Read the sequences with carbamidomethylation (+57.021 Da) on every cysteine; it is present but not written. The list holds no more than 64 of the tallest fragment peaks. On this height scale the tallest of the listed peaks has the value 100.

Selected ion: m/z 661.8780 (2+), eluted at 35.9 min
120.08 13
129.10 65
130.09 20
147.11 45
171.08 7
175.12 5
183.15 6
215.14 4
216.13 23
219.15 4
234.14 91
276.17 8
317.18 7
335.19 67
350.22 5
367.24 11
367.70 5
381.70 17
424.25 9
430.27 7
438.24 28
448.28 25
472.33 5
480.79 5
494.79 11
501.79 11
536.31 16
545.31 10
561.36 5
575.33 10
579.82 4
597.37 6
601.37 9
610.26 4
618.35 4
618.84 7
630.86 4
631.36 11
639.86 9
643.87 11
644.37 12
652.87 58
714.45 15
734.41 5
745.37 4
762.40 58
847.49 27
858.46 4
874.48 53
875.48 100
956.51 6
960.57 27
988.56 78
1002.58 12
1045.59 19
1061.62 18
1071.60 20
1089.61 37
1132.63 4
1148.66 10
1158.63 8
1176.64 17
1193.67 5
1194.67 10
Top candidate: PLRYTMILTSK (prob. 99%)
Formula: C60H103N15O16S | Precursor error: -1.0 ppm | Explained intensity: 77% | Bonds covered: 7 of 10 | Precursor neutral mass: 1321.741 Da
Fragment matches:
mz,ion
875.48,b7
234.14,y2
988.56,b8
335.19,y3
129.10,y1-H2O
652.87,precursor-H2O²⁺
762.40,b6
147.11,y1
1089.61,b9
438.24,b7²⁺
847.49,a7
960.57,a8
448.28,y4
216.13,y2-H2O
1071.60,b9-H2O
130.09,y1-NH3
1061.62,a9
1176.64,b10
381.70,b6²⁺
536.31,b9-H2O²⁺
494.79,b8²⁺
631.36,b5
367.24,b3
545.31,b9²⁺
1158.63,b10-H2O
317.18,y3-H2O
430.27,y4-H2O
183.15,a2
956.51,y8
350.22,b3-NH3
734.41,a6
561.36,y5
215.14,internal LT
858.46,b7-NH3
745.37,b6-NH3
579.82,b10-H2O²⁺
Apparently also in the isolation window: SSFKCIELIAR (2+), giving y1 175.12, y4 472.33, y5 601.37, y6 714.45, y7 874.48, y8 1002.58

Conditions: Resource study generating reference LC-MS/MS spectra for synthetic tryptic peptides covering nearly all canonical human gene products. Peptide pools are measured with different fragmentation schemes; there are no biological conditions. The sample: run type: standard. Fragment ions were generated by HCD. Material: synthetic peptides.